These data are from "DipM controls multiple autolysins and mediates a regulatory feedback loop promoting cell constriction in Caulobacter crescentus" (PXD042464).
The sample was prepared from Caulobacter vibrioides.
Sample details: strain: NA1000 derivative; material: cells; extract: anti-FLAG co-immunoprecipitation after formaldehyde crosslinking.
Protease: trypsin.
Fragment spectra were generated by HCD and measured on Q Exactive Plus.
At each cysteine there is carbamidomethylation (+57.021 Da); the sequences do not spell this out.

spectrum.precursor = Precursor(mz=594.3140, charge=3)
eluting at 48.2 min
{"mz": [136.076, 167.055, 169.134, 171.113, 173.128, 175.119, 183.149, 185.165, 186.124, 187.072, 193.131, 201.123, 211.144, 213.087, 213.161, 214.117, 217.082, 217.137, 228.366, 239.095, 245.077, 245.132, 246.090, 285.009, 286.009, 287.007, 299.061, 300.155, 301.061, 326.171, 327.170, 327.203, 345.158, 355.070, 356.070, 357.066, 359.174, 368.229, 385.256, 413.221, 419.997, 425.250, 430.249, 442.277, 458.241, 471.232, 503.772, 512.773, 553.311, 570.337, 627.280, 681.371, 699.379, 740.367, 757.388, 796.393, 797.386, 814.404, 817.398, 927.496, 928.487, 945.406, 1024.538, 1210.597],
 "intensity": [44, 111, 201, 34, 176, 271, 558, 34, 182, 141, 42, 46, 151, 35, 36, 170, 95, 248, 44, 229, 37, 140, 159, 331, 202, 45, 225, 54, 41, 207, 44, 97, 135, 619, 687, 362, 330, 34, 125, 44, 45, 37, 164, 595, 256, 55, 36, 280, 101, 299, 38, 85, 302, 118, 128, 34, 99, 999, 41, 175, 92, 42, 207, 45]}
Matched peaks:
  175.12 y1+ +R
  385.26 y3+ +PI
  193.13 y3++
  442.28 y4+ +G
  570.34 y5+ +Q
  699.38 y6+ +E
  814.40 y7+ +D
  927.50 y8+ +I
  1024.54 y9+ +P
  512.77 y9++
  1210.60 y11+ +GE
  245.13 b2+ +IM
  359.17 b3+ +N
  458.24 b4+ +V
  757.39 b7+ +IGE
  368.23 y3-NH3+
  425.25 y4-NH3+
  681.37 y6-H2O+
  796.39 y7-H2O+
  797.39 y7-NH3+
  503.77 y9-H2O++
  553.31 b5-H2O+
  740.37 b7-NH3+
  217.14 a2+
  430.25 a4+
  171.11 internal IG
  183.15 internal PI-CO
  185.17 internal VI-CO
  186.12 internal NV-CO
  187.07 internal GE
  211.14 internal PI
  213.16 internal VI
  214.12 internal NV
  217.08 internal DE-CO
  245.08 internal DE
  246.09 internal MN
  300.16 internal IGE
  326.17 internal PID
  327.20 internal NVI
  345.16 internal MNV
Putative peptide: IMNVIGEPIDEQGPIR - 99%
Precursor mass error: +0.7 ppm; Share of listed intensity explained: 66%; Cleavages seen: 12 of 15; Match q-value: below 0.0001; Protein: ATP synthase subunit beta (atpD, Q9A2V9); Neutral mass: 1779.920 Da; Order not shown by the fragments: I1-M2, G6-E7, P14-I15